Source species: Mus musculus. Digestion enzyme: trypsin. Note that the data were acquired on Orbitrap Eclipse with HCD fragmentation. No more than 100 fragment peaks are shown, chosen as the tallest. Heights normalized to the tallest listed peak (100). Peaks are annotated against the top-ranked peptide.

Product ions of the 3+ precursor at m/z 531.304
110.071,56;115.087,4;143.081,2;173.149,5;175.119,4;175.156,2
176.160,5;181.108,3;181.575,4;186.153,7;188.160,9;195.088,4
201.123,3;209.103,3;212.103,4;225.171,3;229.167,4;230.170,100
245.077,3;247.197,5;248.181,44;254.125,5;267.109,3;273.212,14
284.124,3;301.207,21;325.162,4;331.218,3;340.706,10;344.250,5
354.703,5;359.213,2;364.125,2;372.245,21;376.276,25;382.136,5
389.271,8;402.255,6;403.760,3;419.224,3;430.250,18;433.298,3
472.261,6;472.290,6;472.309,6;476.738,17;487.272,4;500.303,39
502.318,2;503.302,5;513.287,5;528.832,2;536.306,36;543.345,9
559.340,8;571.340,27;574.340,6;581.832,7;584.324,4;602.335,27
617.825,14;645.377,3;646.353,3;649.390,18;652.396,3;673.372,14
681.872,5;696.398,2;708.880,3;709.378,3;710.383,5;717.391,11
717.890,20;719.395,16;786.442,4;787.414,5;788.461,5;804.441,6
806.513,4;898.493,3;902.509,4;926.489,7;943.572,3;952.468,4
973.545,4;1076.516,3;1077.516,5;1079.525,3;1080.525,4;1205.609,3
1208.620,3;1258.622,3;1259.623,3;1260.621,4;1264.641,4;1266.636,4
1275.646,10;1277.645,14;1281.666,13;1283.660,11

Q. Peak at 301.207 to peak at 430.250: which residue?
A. The peaks are 129.043 apart, matching glutamate (E) with residue mass 129.043.

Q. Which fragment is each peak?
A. 376.28 (y1 +K[TMT6plex]) | 536.31 (y2 +C[Carbamidomethyl]) | 649.39 (y3 +I) | 581.83 (y8²⁺) | 646.35 (y9²⁺ +E) | 301.21 (b1 +[TMT6plex]-A) | 430.25 (b2 +E) | 602.34 (b4 +TA) | 673.37 (b5 +A) | 787.41 (b6 +N) | 472.26 (b7²⁺ +R) | 788.46 (y4-NH3) | 902.51 (y5-NH3) | 973.55 (y6-NH3) | 487.27 (y6-NH3²⁺) | 513.29 (b3-H2O) | 584.32 (b4-H2O) | 926.49 (b7-NH3) | 273.21 (a1) | 402.26 (a2) | 503.30 (a3) | 574.34 (a4) | 645.38 (a5) | 230.17 (whole tag)

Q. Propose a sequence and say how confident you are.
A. [TMT6plex]-AETAANRIC[Carbamidomethyl]K[TMT6plex]
Chance of being right: 99%

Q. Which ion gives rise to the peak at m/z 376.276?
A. m/z 376.276 = y1; the last residue (K), charge 1+.